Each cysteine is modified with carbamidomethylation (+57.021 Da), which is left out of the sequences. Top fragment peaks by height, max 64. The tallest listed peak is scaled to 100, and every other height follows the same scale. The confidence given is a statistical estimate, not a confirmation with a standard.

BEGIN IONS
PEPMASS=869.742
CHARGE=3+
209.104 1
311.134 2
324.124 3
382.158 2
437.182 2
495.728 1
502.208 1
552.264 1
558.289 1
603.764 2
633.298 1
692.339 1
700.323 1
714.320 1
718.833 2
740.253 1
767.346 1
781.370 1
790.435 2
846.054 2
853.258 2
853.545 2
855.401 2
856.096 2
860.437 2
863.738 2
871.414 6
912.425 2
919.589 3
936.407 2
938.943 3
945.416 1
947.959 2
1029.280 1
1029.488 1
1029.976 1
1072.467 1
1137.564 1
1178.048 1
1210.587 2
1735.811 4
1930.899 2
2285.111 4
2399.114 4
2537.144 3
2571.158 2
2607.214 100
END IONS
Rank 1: AHDGGIYAISWSPDSTHLLSASGDK + a sodium ion in place of a proton (+21.982 Da) (site open)
Confidence: possible
Matched peaks:
- y8, 790.44
- y11(2+), 558.29
- y14(2+), 718.83
- y16(2+), 855.40
- y23, 2399.11
- b2, 209.10
- b7, 714.32
- b18, 1930.90
- y18-17(2+), 938.94
- b8-18, 767.35
- prec-18(3+), 863.74
- prec, 2607.21

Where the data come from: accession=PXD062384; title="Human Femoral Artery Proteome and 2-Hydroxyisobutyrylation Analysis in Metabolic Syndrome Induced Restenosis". The sample comes from Homo sapiens. Enzyme used for proteolysis: trypsin. MS/MS acquired on timsTOF Pro. Fragment m/z values are singly charged equivalents where a charge could be assigned, and as recorded otherwise.